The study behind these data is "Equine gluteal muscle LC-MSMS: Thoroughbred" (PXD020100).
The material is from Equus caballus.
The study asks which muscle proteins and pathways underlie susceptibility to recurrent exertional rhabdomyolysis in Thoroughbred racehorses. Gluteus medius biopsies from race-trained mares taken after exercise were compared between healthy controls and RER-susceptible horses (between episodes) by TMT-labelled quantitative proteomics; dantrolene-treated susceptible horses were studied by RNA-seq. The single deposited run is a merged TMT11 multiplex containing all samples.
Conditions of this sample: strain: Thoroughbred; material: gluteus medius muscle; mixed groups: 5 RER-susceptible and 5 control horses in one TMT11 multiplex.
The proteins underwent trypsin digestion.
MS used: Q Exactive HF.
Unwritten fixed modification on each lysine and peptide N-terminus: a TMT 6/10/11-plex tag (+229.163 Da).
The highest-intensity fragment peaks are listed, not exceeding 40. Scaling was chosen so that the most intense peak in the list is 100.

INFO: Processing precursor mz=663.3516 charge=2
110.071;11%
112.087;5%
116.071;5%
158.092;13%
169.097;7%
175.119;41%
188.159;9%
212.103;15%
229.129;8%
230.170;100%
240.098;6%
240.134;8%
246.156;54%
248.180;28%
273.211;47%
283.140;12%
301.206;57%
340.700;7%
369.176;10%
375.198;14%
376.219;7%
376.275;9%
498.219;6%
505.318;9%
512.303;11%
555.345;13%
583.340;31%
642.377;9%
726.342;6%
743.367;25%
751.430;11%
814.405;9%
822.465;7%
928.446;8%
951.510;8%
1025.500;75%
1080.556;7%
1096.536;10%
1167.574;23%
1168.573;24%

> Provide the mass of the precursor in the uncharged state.
The neutral mass is 1324.689 Da, from (m/z − 1.00728) × 2.

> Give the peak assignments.
y1 +R 175.119; y2 +A 246.156; y3 +E 375.198; y7 743.367; y8 +A 814.405; y9 +N 928.446; y10 +P 1025.500; b1 +A 301.206; b3 +PN 512.303; b4 +A 583.340; b6 +PA 751.430; b7 +A 822.465; b8 +E 951.510; b9 +E 1080.556; y1-NH3 158.092; y2-NH3 229.129; y7-NH3 726.342; a1 273.211; a4 555.345; int AP 169.097; int PN 212.103; int APA 240.134; int PNA 283.140; int PAAE 369.176; int PAAEE 498.219; R-NH3 immonium 112.087; whole tag 230.170

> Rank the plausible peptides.
APNAPAAEEAR
How sure: almost certain, 99%
Runners-up: none

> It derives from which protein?
Adenylate kinase 2, mitochondrial (AK2, F6XJN4), residues 2 to 12.

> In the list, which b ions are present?
b1, b3, b4, b6, b7, b8 and b9.

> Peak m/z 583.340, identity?
The ion at m/z 583.340 is b4, corresponding to the first 4 residues (APNA), charge 1+.

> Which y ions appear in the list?
y1, y2, y3, y7, y8, y9 and y10.